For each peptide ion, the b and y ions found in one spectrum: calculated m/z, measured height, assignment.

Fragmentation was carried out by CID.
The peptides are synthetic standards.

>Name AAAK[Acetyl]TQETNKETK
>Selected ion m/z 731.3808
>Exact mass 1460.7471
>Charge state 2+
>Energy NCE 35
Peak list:
1. 248.160; 4 y2
2. 371.690; 2 b7^2
3. 377.203; 7 y3
4. 384.224; 13 b4
5. 425.219; 3 y7^2
6. 485.272; 11 b5
7. 505.298; 8 y4
8. 539.772; 9 y9^2
9. 607.804; 5 b11^2
10. 619.341; 20 y5
11. 624.825; 57 y10^2
12. 658.328; 14 b12^2
13. 660.344; 72 y11^2
14. 695.862; 23 y12^2
15. 720.389; 32 y6
16. 742.373; 3 b7
17. 843.421; 10 b8
18. 849.431; 17 y7
19. 957.464; 5 b9
20. 977.490; 18 y8
21. 1078.537; 100 y9
22. 1085.559; 5 b10
23. 1214.601; 61 b11
24. 1248.643; 8 y10
25. 1315.649; 28 b12
26. 1319.680; 5 y11

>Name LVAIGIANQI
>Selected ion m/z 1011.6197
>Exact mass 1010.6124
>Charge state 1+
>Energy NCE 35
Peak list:
1. 374.203; 4 y3
2. 397.281; 2 b4
3. 445.241; 6 y4
4. 454.302; 11 b5
5. 558.325; 5 y5
6. 567.386; 23 b6
7. 615.346; 31 y6
8. 638.424; 31 b7
9. 728.430; 42 y7
10. 752.466; 28 b8
11. 799.467; 52 y8
12. 880.525; 100 b9
13. 898.536; 3 y9

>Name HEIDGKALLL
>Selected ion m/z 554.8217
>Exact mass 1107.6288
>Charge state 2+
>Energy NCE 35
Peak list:
1. 245.186; 9 y2
2. 267.109; 23 b2
3. 276.624; 16 b5^2
4. 279.205; 17 y5^2
5. 340.672; 1 b6^2
6. 358.270; 5 y3
7. 365.229; 2 y7^2
8. 376.190; 6 b7^2
9. 380.193; 12 b3
10. 421.771; 8 y8^2
11. 429.307; 2 y4
12. 432.732; 37 b8^2
13. 486.292; 3 y9^2
14. 489.274; 100 b9^2
15. 495.220; 18 b4
16. 614.424; 11 y6
17. 680.336; 11 b6
18. 729.451; 10 y7
19. 751.373; 5 b7
20. 842.535; 32 y8
21. 864.457; 15 b8
22. 971.577; 12 y9
23. 977.541; 6 b9

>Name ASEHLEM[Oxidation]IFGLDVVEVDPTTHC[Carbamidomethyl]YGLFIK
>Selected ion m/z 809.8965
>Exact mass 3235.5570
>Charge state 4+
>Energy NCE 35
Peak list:
1. 407.265; 1 y3
2. 464.216; 2 b8^2
3. 538.262; 5 b5
4. 566.261; 8 b10^2
5. 593.631; 1 y15^3
6. 620.313; 1 y10^2
7. 622.803; 11 b11^2
8. 626.654; 2 y16^3
9. 667.305; 1 b6
10. 668.840; 13 y11^2
11. 680.316; 34 b12^2
12. 702.691; 3 y18^3
13. 721.698; 4 y19^3
14. 726.353; 17 y12^2
15. 729.850; 45 b13^2
16. 740.434; 2 y6
17. 770.721; 8 y20^3
18. 775.887; 46 y13^2
19. 779.385; 23 b14^2
20. 840.409; 52 y14^2
21. 843.906; 7 b15^2
22. 857.427; 2 y22^3
23. 887.405; 2 b23^3
24. 889.943; 100 y15^2
25. 893.440; 6 b16^2
26. 900.465; 2 y7
27. 906.412; 2 b24^3
28. 927.424; 8 b8
29. 939.477; 19 y16^2
30. 944.107; 2 b25^3
31. 950.953; 7 b17^2
32. 983.822; 1 y25^3
33. 993.130; 2 b26^3
34. 996.990; 28 y17^2
35. 999.480; 2 b18^2
36. 1030.824; 1 b27^3
37. 1050.004; 1 b19^2
38. 1053.532; 5 y18^2
39. 1074.492; 7 b9
40. 1082.043; 20 y19^2
41. 1100.528; 2 b20^2
42. 1131.514; 5 b10
43. 1155.577; 3 y20^2
44. 1244.598; 2 b11
45. 1359.625; 2 b12

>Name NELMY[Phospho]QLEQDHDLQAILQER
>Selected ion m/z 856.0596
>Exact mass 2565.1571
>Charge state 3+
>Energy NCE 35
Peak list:
1. 244.093; 2 b2
2. 304.162; 1 y2
3. 357.177; 12 b3
4. 429.246; 2 y7^2
5. 432.220; 4 y3
6. 488.217; 3 b4
7. 545.304; 17 y4
8. 611.831; 2 y10^2
9. 658.388; 8 y5
10. 669.344; 6 y11^2
11. 729.425; 12 y6
12. 731.247; 6 b5
13. 733.373; 11 y12^2
14. 741.292; 2 b11^2
15. 797.895; 14 y13^2
16. 798.805; 16 b12^2
17. 918.466; 12 y15^2
18. 919.377; 11 b14^2
19. 954.895; 16 b15^2
20. 970.568; 3 y8
21. 972.390; 6 b7
22. 1011.437; 6 b16^2
23. 1039.981; 65 y16^2
24. 1067.979; 1 b17^2
25. 1085.595; 3 y9
26. 1101.432; 4 b8
27. 1105.501; 100 y17^2
28. 1132.009; 2 b18^2
29. 1162.043; 99 y18^2
30. 1196.530; 2 b19^2
31. 1222.654; 1 y10
32. 1226.564; 1 y19^2
33. 1229.491; 1 b9
34. 1337.681; 2 y11
35. 1344.518; 1 b10

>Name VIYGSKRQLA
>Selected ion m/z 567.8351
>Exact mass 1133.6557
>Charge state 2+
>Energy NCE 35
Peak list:
1. 213.160; 6 b2
2. 331.198; 3 y3
3. 351.716; 3 y6^2
4. 376.223; 2 b3
5. 380.227; 5 y7^2
6. 433.245; 2 b4
7. 461.759; 100 y8^2
8. 466.769; 6 b8^2
9. 487.299; 8 y4
10. 518.301; 2 y9^2
11. 520.277; 6 b5
12. 523.311; 37 b9^2
13. 615.394; 3 y5
14. 648.372; 1 b6
15. 702.426; 7 y6
16. 759.447; 18 y7
17. 804.473; 2 b7
18. 922.510; 28 y8
19. 932.531; 2 b8

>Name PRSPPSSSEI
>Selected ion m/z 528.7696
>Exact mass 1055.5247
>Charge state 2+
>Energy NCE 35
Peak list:
1. 254.161; 10 b2
2. 261.145; 3 y2
3. 341.193; 7 b3
4. 348.177; 2 y3
5. 355.185; 3 b7^2
6. 398.701; 7 b8^2
7. 435.209; 2 y4
8. 438.246; 1 b4
9. 463.222; 100 b9^2
10. 535.299; 1 b5
11. 619.293; 3 y6
12. 622.331; 10 b6
13. 709.363; 13 b7
14. 716.346; 6 y7
15. 796.395; 12 b8
16. 803.378; 8 y8
17. 925.437; 19 b9